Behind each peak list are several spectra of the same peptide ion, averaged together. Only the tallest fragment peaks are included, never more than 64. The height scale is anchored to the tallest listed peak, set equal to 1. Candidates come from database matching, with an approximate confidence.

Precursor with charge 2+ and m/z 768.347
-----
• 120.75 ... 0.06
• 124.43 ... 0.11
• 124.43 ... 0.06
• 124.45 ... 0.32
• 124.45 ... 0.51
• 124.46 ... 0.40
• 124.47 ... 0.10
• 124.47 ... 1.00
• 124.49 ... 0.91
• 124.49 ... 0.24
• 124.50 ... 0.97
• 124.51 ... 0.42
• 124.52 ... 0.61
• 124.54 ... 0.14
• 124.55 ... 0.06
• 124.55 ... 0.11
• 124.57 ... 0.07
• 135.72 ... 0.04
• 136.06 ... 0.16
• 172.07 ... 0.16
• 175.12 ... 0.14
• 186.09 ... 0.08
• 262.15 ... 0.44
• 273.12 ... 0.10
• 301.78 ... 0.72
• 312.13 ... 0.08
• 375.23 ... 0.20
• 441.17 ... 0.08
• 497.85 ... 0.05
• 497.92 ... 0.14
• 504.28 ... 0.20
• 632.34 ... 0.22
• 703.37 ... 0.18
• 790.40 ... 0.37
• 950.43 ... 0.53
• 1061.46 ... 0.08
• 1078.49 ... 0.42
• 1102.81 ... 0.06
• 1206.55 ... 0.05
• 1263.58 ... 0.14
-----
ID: GNTGQQC(cam)SAQEISR
Certainty: firm, 99%
Calculated mass: 1534.6794 Da
Bond coverage: 12 of 13
From protein: Mating pair stabilization protein TraN (traN, P24082)
Residues: 126-139
Residues the ladder does not order: G1-N2
Labelled peaks: 172.07 b2+; 175.12 y1+; 262.15 y2+; 273.12 b3+; 312.13 b4-H2O+; 375.23 y3+; 441.17 b5-NH3+; 504.28 y4+; 632.34 y5+; 703.37 y6+; 790.40 y7+; 950.43 y8+; 1061.46 y9-NH3+; 1078.49 y9+; 1206.55 y10+; 1263.58 y11+

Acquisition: The sample originates from Escherichia coli. Fragmentation was done with HCD.